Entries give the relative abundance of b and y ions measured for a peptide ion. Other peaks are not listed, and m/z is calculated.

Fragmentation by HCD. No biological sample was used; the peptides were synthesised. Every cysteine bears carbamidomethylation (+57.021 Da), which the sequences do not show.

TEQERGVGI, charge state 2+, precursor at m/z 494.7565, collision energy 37
132.102(18) "y1"
189.123(24) "y2"
231.098(25) "b2"
359.156(2) "b3"
501.314(15) "y5"
630.357(28) "y6"
644.300(4) "b5"
701.321(11) "b6"
758.416(100) "y7"
800.390(6) "b7"
857.411(11) "b8"
887.458(19) "y8"

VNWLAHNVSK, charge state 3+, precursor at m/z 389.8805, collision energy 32
147.113(36) "y1"
214.119(34) "b2"
234.145(55) "y2"
292.661(22) "y5(2+)"
328.180(24) "y6(2+)"
333.213(8) "y3"
384.722(12) "y7(2+)"
400.198(3) "b3"
418.214(2) "b7(2+)"
447.256(51) "y4"
477.761(8) "y8(2+)"
534.783(3) "y9(2+)"
584.319(52) "b5"
655.352(100) "y6"
721.378(3) "b6"
768.436(64) "y7"
835.421(8) "b7"
954.516(1) "y8"

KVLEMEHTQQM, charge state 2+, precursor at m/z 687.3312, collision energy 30
150.058(24) "y1"
228.171(50) "b2"
278.117(62) "y2"
341.255(26) "b3"
406.175(12) "y3"
434.223(18) "b7(2+)"
470.297(15) "b4"
484.747(21) "b8(2+)"
507.223(9) "y4"
548.776(74) "b9(2+)"
601.338(15) "b5"
612.806(94) "b10(2+)"
644.282(47) "y5"
730.380(24) "b6"
773.325(21) "y6"
867.439(35) "b7"
904.365(29) "y7"
968.487(35) "b8"
1033.408(38) "y8"
1096.546(47) "b9"
1146.492(100) "y9"
1224.604(3) "b10"
1245.560(26) "y10"